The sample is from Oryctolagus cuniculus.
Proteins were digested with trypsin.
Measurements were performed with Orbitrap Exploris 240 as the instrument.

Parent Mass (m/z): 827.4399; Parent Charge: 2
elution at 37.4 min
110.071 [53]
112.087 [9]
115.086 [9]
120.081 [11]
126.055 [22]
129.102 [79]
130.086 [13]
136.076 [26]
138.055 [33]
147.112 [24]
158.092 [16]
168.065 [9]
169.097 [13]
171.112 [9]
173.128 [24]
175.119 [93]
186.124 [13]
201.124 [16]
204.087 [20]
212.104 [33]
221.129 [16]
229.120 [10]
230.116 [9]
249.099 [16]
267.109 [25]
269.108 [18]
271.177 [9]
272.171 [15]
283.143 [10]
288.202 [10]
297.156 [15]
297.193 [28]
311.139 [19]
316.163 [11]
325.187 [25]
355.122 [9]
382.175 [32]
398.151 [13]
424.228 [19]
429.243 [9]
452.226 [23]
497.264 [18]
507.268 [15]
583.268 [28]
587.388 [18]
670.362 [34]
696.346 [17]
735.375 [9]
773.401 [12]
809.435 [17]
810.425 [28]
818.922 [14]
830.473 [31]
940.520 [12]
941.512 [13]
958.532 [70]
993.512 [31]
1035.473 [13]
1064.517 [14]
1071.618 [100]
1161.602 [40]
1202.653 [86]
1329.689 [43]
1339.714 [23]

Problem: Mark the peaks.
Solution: imm(H) = 110.071; imm(R-NH3) = 112.087; y1-NH3 = 158.092; b2-NH3 = 169.097; internal SI-CO = 173.128; y1 = 175.119; b2 = 186.124; internal SI = 201.124; internal EV = 229.120; internal EH-H2O = 249.099; internal EH = 267.109; internal HM = 269.108; y2-NH3 = 271.177; y2 = 288.202; b3-H2O = 297.156; internal EHM = 398.151; a4 = 424.228; b4 = 452.226; b5 = 583.268; y5 = 587.388; y11^2+ = 670.362; b6 = 696.346; precursor-NH3^2+ = 818.922; y7 = 830.473; y8-H2O = 940.520; y8-NH3 = 941.512; y8 = 958.532; y9 = 1071.618; y10 = 1202.653; y11 = 1339.714

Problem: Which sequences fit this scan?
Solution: GKEHMIQNEVSILR, confident, 99%

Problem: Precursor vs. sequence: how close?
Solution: Theoretical m/z = 827.4407, thus error = -1.0 ppm.

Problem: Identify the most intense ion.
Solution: m/z 1071.618 = y9; the last 9 residues (IQNEVSILR), charge 1+.

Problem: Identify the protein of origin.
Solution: Serine/threonine-protein kinase DCLK1 (DCLK1, A0A5F9CC02), residues 428 to 441.